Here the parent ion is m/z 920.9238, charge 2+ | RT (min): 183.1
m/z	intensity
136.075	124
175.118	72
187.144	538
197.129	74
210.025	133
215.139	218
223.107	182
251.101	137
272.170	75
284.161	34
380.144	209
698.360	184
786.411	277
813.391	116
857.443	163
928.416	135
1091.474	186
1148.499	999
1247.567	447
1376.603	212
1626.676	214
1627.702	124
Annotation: 175.12 y_1 +R; 698.36 y_6; 813.39 y_7 +D; 928.42 y_8 +D; 1091.47 y_9 +Y; 1148.50 y_10 +G; 1247.57 y_11 +V; 1376.60 y_12 +E; 1626.68 y_14 +SY; 215.14 b_2 +TI; 197.13 b_2-H2O; 284.16 b_3-H2O; 187.14 a_2; 223.11 internal SY-CO; 251.10 internal SY; 380.14 internal SYE; 136.08 imm(Y)
Possible sequences: {"TISYEVGYDDASFFAR": 0.99}
Calculated mass: 1839.8315 Da; Mass error: +0.8 ppm; Matched intensity: 84%; Cleavages seen: 9 of 15; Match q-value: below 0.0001; Taxon: Pseudomonas putida; Observed mass: 1839.833 Da; Stretches of unproven order: T1-I2, S3-Y4, A11-A15

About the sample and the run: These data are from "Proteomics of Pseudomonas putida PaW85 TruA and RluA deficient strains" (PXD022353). This one is from Pseudomonas putida KT2440. Sample details: strain: PaW85 (KT2440 isogenic); material: whole cells; genotype: rluA deletion; medium: M9 glucose + casamino acids; time: mid-log phase. Protease: trypsin. The mass spectrometer used for acquisition was LTQ Orbitrap XL.